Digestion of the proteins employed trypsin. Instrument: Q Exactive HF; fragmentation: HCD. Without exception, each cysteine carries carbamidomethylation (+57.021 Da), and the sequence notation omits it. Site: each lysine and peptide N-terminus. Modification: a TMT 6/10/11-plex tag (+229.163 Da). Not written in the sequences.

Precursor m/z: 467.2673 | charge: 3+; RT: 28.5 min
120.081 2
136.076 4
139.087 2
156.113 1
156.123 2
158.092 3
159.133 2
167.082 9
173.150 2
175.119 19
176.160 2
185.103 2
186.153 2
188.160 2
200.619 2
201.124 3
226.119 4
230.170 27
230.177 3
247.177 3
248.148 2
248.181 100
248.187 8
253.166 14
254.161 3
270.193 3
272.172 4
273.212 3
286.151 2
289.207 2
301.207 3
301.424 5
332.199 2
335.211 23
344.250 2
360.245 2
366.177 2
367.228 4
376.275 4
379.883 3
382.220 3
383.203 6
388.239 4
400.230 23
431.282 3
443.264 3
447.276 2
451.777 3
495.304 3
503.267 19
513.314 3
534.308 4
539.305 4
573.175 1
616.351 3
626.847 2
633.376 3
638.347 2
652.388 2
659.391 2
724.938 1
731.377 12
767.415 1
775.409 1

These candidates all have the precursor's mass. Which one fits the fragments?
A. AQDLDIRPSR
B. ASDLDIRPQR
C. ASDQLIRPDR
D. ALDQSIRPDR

It is B, ASDLDIRPQR.

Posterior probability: 99%
Annotated peaks:
  230.170 intact tag
  400.230 y3
  335.211 y5^2
  503.267 b3
  175.119 y1
  731.377 b5
  383.203 y3-NH3
  539.305 y4-NH3
  388.239 b2
  301.207 b1
  158.092 y1-NH3
  273.212 a1
  616.351 b4
  382.220 y3-H2O
  495.304 int(IRPQ)
  652.388 y5-NH3
  360.245 a2
  200.619 y3^2
  286.151 y2-NH3
  767.415 y6-NH3